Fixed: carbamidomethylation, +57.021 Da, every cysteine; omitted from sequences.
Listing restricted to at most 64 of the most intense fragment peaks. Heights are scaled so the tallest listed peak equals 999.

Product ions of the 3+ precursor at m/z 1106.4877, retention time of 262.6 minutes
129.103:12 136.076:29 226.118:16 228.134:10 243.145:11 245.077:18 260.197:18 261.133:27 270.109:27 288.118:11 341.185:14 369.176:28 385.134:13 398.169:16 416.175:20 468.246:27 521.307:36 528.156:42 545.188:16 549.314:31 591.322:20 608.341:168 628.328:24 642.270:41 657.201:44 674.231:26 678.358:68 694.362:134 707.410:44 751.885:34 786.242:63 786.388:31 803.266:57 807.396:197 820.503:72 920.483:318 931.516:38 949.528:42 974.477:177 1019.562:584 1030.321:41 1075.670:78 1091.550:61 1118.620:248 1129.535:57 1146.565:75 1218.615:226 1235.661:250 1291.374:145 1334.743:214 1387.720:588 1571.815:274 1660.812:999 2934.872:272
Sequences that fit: {"QEGDDEEEDEDEETYGLVQSAEIVSFNKL": "probable"}
PTMs: none | Elemental formula: C139H209N33O61 | Explained intensity: 25% | Backbone bonds with an ion: 11 of 28 | Residues whose order the peaks leave open: Q1-D5, E8-L17, Q19-A21, F26-N27, K28-L29
Assigned peaks: immonium Y = 136.076, y2 = 260.197, SAE-H2O internal = 270.109, SAE internal = 288.118, QSAE internal = 416.175, y4 = 521.307, b5-NH3 = 528.156, b5 = 545.188, y5-NH3 = 591.322, y5 = 608.341, b6-NH3 = 657.201, b6 = 674.231, y6 = 707.410, b7-NH3 = 786.242, b7 = 803.266, y7 = 820.503, y8-H2O = 931.516, y8 = 949.528, b9-NH3 = 1030.321, y11-NH3 = 1218.615, y11 = 1235.661, y12 = 1334.743

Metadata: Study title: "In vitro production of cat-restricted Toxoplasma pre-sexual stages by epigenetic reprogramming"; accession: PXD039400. Organisms in this study: Homo sapiens and Toxoplasma gondii RH. Recorded for this sample: strain: RH AP2XII-1 mAID / AP2XI-2 mAID; material: infected human foreskin fibroblast cells; genotype: AP2XII-1 and AP2XI-2 conditional double knockdown (auxin-inducible degron); treatment: indole-3-acetic acid (AP2 depletion); time: 48 h; medium: DMEM with 10% fetal bovine serum. The peptides result from digestion with trypsin. Acquisition instrument: Q Exactive HF.